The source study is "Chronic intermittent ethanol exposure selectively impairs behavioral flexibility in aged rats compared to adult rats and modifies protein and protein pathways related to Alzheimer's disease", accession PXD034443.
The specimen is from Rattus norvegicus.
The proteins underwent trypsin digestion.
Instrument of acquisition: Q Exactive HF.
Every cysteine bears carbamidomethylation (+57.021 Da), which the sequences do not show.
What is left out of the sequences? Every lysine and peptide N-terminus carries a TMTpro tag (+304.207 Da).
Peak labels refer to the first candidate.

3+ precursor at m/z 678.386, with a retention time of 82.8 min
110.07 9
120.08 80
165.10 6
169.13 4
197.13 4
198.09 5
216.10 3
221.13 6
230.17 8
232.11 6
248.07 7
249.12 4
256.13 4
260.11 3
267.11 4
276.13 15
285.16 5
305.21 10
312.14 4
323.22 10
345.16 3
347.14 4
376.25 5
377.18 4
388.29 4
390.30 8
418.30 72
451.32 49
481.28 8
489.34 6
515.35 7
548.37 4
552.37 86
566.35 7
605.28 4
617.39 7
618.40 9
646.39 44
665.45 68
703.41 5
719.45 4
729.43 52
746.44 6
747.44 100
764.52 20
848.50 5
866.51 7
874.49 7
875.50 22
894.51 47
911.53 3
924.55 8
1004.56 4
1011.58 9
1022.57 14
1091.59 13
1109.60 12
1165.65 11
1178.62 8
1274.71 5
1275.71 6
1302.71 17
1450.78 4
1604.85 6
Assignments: 120.08 is immonium F, 198.09 is int(QS-H2O), 216.10 is int(QS), 221.13 is int(TF-CO), 232.11 is int(CV-CO), 248.07 is int(SC), 249.12 is int(TF), 260.11 is int(CV), 276.13 is int(FQ), 305.21 is tag ion, 347.14 is int(SCV), 377.18 is int(TFQ), 390.30 is a1, 418.30 is b1, 451.32 is y1, 515.35 is b2, 552.37 is y2, 605.28 is int(PMTFQ), 618.40 is a3, 646.39 is b3, 665.45 is y3, 719.45 is a4, 729.43 is b4-H2O, 747.44 is b4, 764.52 is y4, 866.51 is a5, 894.51 is b5, 924.55 is y5, 1004.56 is b6-H2O, 1011.58 is y6, 1022.57 is b6, 1091.59 is b7-H2O, 1109.60 is b7
What it could be:
* LPMTFQSCVITK: 0.99
Mods: only the fixed ones; Calculated mass: 2032.1346 Da; From protein: Thrombospondin type-1 domain-containing protein 7A (Thsd7a, F1MA97); Location: 337-348; Organism: Rattus norvegicus; Neutral mass: 2032.136 Da; Order not fixed by the main ion series: none